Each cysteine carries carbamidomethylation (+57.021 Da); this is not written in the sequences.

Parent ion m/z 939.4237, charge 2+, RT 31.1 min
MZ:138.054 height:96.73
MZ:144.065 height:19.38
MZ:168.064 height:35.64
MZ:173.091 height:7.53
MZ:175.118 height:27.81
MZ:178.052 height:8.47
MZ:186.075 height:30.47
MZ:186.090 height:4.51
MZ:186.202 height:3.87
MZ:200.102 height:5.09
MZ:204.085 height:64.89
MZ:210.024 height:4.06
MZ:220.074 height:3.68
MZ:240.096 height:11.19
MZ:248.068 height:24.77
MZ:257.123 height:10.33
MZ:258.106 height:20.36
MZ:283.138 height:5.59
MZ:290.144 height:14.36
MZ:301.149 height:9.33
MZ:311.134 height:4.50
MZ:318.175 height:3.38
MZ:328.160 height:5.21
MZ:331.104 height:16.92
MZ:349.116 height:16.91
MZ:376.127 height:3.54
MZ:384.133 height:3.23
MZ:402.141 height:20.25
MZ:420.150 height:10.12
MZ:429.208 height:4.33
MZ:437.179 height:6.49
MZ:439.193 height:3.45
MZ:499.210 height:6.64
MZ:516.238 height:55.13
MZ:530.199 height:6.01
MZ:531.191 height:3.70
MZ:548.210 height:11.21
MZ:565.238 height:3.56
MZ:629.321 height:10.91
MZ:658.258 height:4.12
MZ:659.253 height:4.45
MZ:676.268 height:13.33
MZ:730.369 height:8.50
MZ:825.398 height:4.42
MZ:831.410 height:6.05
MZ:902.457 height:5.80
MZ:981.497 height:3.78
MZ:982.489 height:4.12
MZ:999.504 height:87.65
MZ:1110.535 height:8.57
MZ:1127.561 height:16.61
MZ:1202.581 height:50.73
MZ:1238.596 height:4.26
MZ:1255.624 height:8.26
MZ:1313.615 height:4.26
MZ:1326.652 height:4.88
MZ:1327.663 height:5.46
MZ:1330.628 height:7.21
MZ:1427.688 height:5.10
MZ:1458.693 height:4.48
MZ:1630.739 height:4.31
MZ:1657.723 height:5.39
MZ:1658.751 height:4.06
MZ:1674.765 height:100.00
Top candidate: SCTAQQPATTLPEDR, carrying O-linked sugar of composition HexNAc1 (+203.079 Da) at an undetermined site (probable)
Neutral mass: 1876.833 Da
Marked peaks: 175.118 (y1), 290.144 (y2), 516.238 (y4), 629.321 (y5), 730.369 (y6), 831.410 (y7), 902.457 (y8), 999.504 (y9), 1127.561 (y10), 1255.624 (y11), 1326.652 (y12), 248.068 (b2), 349.116 (b3), 420.150 (b4), 548.210 (b5), 676.268 (b6), 499.210 (y4-17), 981.497 (y9-18), 1110.535 (y10-17), 331.104 (b3-18), 402.141 (b4-18), 530.199 (b5-18), 658.258 (b6-18), 220.074 (a2), 138.054 (HexNAc fragment), 144.065 (HexNAc fragment), 168.064 (HexNAc-2H2O), 186.075 (HexNAc-H2O), 204.085 (HexNAc), 1674.765 (Y0), 173.091 (int TA), 200.102 (int AQ), 257.123 (int QQ), 283.138 (int TAQ-18), 301.149 (int TAQ), 328.160 (int AQQ), 429.208 (int TAQQ), 1327.663 (y12 iso1)

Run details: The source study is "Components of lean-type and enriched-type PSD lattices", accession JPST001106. The sample: organism: Rattus norvegicus. The digest was prepared with trypsin. The peptide ions were fragmented by HCD; the mass spectrometer was Q Exactive.